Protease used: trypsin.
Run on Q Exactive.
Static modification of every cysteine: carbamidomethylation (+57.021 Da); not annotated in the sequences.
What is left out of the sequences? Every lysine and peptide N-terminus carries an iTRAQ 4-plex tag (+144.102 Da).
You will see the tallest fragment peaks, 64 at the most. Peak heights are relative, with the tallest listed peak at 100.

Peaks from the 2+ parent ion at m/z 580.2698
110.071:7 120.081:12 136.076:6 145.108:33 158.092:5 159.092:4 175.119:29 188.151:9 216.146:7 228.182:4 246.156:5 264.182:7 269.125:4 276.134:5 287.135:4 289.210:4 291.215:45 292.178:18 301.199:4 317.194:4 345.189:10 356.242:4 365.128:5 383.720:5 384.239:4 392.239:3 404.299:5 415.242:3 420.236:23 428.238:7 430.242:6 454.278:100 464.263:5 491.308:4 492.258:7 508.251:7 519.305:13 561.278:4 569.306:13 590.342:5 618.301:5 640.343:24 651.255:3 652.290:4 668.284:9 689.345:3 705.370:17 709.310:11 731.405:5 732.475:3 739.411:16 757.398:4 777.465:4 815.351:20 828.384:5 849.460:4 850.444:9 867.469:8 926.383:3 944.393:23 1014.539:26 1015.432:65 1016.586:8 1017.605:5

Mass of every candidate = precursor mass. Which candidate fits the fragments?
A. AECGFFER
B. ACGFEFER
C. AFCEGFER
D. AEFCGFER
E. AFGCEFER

Candidate D.

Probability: 99%
Explained peaks:
cleaved tag: 145.108
y1: 175.119
y7: 944.393
y6: 815.351
immonium F: 120.081
b5: 709.310
b2: 345.189
y5: 668.284
a1: 188.151
b1: 216.146
y4: 508.251
b3: 492.258
internal FCG: 365.128
a3: 464.263
y1-NH3: 158.092
a2: 317.194
y2-NH3: 287.135
b4: 652.290
y7-H2O: 926.383
y5-NH3: 651.255